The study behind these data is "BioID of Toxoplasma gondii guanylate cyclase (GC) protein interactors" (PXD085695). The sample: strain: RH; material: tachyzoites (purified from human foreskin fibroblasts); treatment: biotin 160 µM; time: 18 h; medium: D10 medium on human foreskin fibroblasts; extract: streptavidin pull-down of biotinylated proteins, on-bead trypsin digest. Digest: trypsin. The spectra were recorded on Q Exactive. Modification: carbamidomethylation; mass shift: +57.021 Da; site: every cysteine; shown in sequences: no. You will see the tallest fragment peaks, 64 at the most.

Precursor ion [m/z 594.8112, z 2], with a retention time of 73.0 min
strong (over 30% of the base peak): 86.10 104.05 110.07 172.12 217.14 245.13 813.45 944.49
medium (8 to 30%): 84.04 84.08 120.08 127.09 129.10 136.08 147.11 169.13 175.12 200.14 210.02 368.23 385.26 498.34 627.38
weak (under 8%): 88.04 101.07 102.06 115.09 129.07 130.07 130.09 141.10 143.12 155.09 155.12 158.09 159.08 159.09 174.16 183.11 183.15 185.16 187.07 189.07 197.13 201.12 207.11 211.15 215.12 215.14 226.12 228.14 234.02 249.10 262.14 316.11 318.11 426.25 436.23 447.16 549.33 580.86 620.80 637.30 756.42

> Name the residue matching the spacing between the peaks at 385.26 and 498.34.
The gap equals 113.08 and corresponds to leucine or isoleucine (L/I), which has a residue mass of 113.08.

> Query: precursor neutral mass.
Taking the proton mass 1.00728 off the m/z and then multiplying by 2 gives 1187.608 Da.

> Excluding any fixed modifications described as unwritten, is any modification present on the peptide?
None to report.

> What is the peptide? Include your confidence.
MLMGEEIPLR [99%]

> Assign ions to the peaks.
mz,ion
84.04,E-H2O immonium
86.10,L/I immonium
102.06,E immonium
104.05,M immonium
158.09,y1-NH3
159.08,GE-CO internal
175.12,y1
183.15,IP-CO internal
187.07,GE internal
189.07,MG internal
211.15,IP internal
217.14,a2
245.13,b2
316.11,GEE internal
318.11,MGE internal
368.23,y3-NH3
385.26,y3
447.16,MGEE internal
498.34,y4
627.38,y5
756.42,y6
813.45,y7
944.49,y8

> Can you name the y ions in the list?
y1, y3, y4, y5, y6, y7 and y8.

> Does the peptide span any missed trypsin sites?
None present.

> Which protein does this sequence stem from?
Dynamin-like protein, putative (BN1205_058930, B9Q341), residues 257 to 266.